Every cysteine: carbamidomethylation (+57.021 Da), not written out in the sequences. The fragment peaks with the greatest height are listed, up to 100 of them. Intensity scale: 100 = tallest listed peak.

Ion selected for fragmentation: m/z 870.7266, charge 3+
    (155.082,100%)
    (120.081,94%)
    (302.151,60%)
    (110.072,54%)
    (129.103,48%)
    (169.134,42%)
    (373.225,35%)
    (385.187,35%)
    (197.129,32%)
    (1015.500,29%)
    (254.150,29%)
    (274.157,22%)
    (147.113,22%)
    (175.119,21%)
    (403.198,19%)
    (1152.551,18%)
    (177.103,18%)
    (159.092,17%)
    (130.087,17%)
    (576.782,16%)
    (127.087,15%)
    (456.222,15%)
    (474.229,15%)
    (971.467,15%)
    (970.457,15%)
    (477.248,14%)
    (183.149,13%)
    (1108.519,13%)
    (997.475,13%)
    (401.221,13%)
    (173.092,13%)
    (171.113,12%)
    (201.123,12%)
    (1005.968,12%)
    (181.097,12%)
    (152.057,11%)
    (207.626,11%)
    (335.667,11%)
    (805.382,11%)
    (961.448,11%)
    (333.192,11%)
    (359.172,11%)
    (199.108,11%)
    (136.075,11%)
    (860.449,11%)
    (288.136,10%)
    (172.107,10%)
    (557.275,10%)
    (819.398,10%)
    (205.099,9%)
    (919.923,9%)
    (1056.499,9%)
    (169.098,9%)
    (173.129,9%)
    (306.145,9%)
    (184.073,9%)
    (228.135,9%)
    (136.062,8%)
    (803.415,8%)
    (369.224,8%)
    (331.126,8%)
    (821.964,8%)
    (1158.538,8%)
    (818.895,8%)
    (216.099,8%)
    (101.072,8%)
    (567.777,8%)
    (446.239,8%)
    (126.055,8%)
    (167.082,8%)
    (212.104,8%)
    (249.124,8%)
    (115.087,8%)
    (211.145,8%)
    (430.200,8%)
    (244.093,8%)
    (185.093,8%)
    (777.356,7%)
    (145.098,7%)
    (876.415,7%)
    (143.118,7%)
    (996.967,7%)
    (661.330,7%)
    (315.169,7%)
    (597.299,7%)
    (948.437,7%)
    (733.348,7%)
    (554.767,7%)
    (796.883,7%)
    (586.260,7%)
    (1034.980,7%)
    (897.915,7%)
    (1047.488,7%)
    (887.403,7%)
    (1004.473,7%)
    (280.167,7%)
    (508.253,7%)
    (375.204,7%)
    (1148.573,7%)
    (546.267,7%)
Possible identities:
1. VPGFTATSDGAVAADHPDRTS[Phospho]GSWK (0.75)
2. VPGFTATSDGAVAADHPDRT[Phospho]SGSWK (0.20)
The peaks do not settle the modification site.
Matched peaks (best match):
- imm(F), 120.081
- internal PGF, 302.151
- imm(H), 110.072
- y1-H2O, 129.103
- a2, 169.134
- a4, 373.225
- b2, 197.129
- y9-H3PO4, 1015.500
- b3, 254.150
- y1, 147.113
- y3-NH3, 403.198
- y10-H3PO4, 1152.551
- imm(W), 159.092
- y1-NH3, 130.087
- y10-H3PO4(2+), 576.782
- internal PGFTA, 474.229
- y19-H3PO4(2+), 970.457
- y4, 477.248
- b4, 401.221
- y20-H3PO4(2+), 1005.968
- y2, 333.192
- internal GFT-H2O, 288.136
- y16-H3PO4(2+) isotope, 819.398
- y18-H3PO4(2+), 919.923
- y21-H3PO4(2+), 1056.499
- internal GFT, 306.145
- internal GAV, 228.135
- y7-H3PO4, 803.415
- internal SDGA, 331.126
- y23-H3PO4(2+), 1158.538
- y16-H3PO4(2+), 818.895
- internal DGA, 244.093
- b9, 876.415
- b11, 1004.473
- y9-H3PO4(2+), 508.253
- y5-H3PO4, 546.267

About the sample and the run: The sample was obtained from Neurospora crassa. Sample details: strain: FGSC 2489; genotype: wild type; medium: Vogel's salts, pre-grown on 2% sucrose; treatment: cellobiose; dose: 0.5%; time: 2 minute; extract: IMAC phosphopeptide enrichment. Spectra were acquired on Q Exactive.